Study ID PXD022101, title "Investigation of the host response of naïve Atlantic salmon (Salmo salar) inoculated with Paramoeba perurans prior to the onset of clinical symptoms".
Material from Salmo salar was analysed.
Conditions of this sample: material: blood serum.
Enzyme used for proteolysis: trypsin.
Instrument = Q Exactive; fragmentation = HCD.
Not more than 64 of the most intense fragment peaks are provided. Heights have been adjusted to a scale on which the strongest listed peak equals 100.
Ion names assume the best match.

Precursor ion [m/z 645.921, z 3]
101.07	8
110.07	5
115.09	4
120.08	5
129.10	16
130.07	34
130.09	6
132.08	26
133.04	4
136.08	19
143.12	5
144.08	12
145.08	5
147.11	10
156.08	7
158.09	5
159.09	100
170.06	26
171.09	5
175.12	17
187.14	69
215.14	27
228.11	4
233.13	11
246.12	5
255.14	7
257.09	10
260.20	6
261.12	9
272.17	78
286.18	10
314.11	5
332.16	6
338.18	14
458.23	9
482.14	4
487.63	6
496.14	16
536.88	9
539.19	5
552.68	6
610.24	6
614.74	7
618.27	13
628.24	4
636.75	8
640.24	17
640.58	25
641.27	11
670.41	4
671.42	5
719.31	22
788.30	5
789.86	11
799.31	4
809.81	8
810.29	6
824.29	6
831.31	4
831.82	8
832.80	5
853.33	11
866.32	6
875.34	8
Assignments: 175.12 [y1 +R]; 272.17 [y2 +P]; 458.23 [y4 +GE]; 618.27 [y5 +C(cam)]; 719.31 [y6 +T]; 636.75 [y10^2]; 788.30 [y13^2 +STD]; 831.82 [y14^2 +S]; 875.34 [y15^2 +S]; 824.29 [b7]; 158.09 [y1-NH3]; 255.14 [y2-NH3]; 628.24 [y10-NH3^2]; 866.32 [y15-H2O^2]; 246.12 [a2]; 640.24 [precursor-NH3^3]; 133.04 [imm(C(cam))]; 159.09 [imm(W)]; 640.58 [precursor-NH3^3+i]
Sequence: WSSSTDC(cam)ELITC(cam)GEPR + a calcium ion in place of two protons (+37.947 Da) (site open)
Estimated probability: 90%
Protein: Complement factor H (LOC106595673, A0ABM3CBC1)
Protein's organism: Salmo salar